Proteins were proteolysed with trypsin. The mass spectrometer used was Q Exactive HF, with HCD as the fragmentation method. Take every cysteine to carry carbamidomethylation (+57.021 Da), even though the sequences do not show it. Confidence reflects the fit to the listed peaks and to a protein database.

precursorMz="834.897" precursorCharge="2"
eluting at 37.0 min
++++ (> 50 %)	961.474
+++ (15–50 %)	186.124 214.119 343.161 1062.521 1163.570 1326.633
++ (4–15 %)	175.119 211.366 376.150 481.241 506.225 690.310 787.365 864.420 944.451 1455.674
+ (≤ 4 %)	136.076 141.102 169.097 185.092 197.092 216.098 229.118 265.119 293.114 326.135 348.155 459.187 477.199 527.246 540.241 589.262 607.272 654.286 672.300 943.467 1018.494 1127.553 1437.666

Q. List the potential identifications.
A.
1. NVEYTTPPLNSYDR	99%

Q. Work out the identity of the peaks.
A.
- 175.119: y1
- 540.241: y4
- 654.286: y5
- 864.420: y7
- 961.474: y8
- 481.241: y8 2+
- 1062.521: y9
- 1163.570: y10
- 1326.633: y11
- 1455.674: y12
- 214.119: b2
- 343.161: b3
- 506.225: b4
- 607.272: b5
- 943.467: y8-H2O
- 944.451: y8-NH3
- 1437.666: y12-H2O
- 197.092: b2-NH3
- 326.135: b3-NH3
- 589.262: b5-H2O
- 690.310: b6-H2O
- 787.365: b7-H2O
- 186.124: a2
- 229.118: internal VE
- 265.119: internal YT
- 293.114: internal EY
- 136.076: immonium Y

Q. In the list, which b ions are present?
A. b2, b3, b4 and b5.

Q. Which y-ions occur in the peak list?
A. y1, y4, y5, y7, y8, y9, y10, y11 and y12.